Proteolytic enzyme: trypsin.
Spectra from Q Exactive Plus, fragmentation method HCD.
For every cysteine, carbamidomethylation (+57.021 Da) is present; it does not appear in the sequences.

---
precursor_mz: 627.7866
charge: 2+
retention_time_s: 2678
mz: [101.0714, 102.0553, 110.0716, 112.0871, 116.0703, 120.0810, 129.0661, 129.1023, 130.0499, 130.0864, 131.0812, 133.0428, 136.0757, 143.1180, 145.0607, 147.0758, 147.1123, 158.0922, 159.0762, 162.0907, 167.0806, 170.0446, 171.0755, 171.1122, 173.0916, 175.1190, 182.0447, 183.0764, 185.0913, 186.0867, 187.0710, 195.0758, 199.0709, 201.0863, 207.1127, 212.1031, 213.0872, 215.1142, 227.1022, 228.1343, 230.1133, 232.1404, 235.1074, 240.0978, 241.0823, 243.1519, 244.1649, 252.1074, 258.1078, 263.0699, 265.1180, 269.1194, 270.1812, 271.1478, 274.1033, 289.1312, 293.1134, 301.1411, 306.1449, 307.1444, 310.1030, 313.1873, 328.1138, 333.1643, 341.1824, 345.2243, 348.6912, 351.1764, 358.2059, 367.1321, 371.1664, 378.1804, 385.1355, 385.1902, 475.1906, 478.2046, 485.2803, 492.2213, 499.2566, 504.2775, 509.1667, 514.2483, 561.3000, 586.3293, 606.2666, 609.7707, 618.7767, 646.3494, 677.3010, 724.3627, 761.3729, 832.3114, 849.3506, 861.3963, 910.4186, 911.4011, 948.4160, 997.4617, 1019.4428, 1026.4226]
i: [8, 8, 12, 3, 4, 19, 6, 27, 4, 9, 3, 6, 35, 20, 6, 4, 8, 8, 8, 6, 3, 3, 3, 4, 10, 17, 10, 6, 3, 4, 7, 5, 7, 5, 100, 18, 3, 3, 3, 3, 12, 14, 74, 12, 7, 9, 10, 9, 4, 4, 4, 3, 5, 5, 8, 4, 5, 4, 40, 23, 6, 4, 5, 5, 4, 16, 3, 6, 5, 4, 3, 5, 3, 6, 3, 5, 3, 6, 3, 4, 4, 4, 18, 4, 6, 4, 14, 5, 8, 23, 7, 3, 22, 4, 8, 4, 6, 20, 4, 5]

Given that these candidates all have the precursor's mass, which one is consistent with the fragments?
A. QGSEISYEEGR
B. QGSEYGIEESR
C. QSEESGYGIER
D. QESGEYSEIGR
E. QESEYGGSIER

D, which is QESGEYSEIGR. Matched b and y fragment ions: 3 for A, 2 for B, 2 for C, 8 for D and 6 for E.

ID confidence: 0.99
Peak labels: 136.0757 imm Y; 724.3627 y6; 997.4617 y9; 561.3000 y5; 175.1190 y1; 345.2243 y3; 232.1404 y2; 618.7767 p-H2O^2; 230.1133 a2; 240.0978 b2-H2O; 101.0714 a1; 910.4186 y8; 158.0922 y1-NH3; 274.1033 internal-ESG; 102.0553 imm E; 241.0823 b2-NH3; 328.1138 b3-NH3; 258.1078 b2; 112.0871 imm R-NH3; 385.1355 b4-NH3; 215.1142 y2-NH3